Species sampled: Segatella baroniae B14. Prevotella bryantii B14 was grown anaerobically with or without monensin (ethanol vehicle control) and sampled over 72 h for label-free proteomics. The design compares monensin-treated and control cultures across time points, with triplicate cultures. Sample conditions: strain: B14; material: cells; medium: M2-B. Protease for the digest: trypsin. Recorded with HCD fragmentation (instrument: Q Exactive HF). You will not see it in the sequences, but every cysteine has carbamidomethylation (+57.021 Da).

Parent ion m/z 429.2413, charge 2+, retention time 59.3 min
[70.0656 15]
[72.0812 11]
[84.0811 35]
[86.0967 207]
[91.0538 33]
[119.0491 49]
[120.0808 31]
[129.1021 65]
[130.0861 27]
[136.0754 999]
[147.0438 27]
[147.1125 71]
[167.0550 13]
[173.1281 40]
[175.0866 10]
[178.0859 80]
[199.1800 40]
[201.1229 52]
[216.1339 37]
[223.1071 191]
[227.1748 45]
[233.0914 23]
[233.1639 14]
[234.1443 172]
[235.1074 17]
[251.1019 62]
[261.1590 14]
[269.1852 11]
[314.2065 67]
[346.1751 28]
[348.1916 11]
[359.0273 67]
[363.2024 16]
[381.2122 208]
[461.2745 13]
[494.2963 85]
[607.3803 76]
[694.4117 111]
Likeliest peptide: YSLIFSK [99%]
Mods: none
Elemental formula: C42H64N8O11
Theoretical neutral mass: 856.4695 Da
Source protein: Putative lipoprotein (PBR_1047, D8DSW6)
Measured neutral mass: 856.468 Da
Residues whose order the peaks leave open: none
Peaks accounted for: 147.1125 -> y1+ | 234.1443 -> y2+ | 381.2122 -> y3+ | 494.2963 -> y4+ | 607.3803 -> y5+ | 694.4117 -> y6+ | 251.1019 -> b2+ | 129.1021 -> y1-H2O+ | 130.0861 -> y1-NH3+ | 216.1339 -> y2-H2O+ | 363.2024 -> y3-H2O+ | 233.0914 -> b2-H2O+ | 346.1751 -> b3-H2O+ | 223.1071 -> a2+ | 173.1281 -> internal SL-CO | 199.1800 -> internal LI-CO | 201.1229 -> internal SL | 227.1748 -> internal LI | 233.1639 -> internal IF-CO | 235.1074 -> internal FS | 261.1590 -> internal IF | 314.2065 -> internal SLI | 348.1916 -> internal IFS | 461.2745 -> internal SLIF | 84.0811 -> imm K-NH3 | 86.0967 -> imm L/I | 120.0808 -> imm F | 136.0754 -> imm Y